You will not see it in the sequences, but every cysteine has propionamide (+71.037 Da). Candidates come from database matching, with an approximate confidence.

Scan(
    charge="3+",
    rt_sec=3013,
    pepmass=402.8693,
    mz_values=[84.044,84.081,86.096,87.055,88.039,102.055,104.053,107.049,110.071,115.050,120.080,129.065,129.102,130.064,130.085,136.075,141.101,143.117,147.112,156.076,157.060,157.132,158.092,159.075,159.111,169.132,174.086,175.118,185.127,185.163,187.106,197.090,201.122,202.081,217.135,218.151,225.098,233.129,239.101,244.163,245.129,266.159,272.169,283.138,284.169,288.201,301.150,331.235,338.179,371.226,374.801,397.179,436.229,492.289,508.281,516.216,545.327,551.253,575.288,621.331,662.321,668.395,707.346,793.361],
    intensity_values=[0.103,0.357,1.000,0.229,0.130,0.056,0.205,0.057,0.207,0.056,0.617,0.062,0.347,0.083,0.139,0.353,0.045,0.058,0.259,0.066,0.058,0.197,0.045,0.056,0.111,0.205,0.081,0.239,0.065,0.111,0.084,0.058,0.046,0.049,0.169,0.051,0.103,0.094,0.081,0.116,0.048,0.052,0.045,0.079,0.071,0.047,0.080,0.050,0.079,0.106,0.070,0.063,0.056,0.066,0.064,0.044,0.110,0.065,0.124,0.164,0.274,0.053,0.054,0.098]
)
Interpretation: NSVLMSGFSHK 0.99
Formula: C52H83N15O16S | Monoisotopic mass: 1205.5863 Da | Backbone bonds with an ion: 7 of 10 | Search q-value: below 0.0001 | Organism: Homo sapiens | Residues the ladder does not order: N1-S2, G7-S9
Peak labels: imm L/I at 86.096, imm F at 120.080, imm K-NH3 at 84.081, y1-H2O at 129.102, y6 at 662.321, y1 at 147.112, a1 at 87.055, imm H at 110.071, imm M at 104.053, int(LM-CO) at 217.135, y1-NH3 at 130.085, y5 at 575.288, int(SV-CO) at 159.111, int(SH) at 225.098, y7 at 793.361, int(SV) at 187.106, a2 at 174.086, b3 at 301.150, b3-H2O at 283.138, y2 at 284.169, y7++ at 397.179, y2-H2O at 266.159, b2 at 202.081, int(LM) at 245.129

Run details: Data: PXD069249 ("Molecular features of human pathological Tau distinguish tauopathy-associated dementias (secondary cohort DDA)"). Species: Homo sapiens. Sample conditions: material: brain tissue, Brodmann area 39; extract: sarkosyl-insoluble fraction; clinical group: corticobasal degeneration. The enzyme used for digestion was trypsin. The measurements used Q Exactive HF as the mass spectrometer and HCD for fragmentation.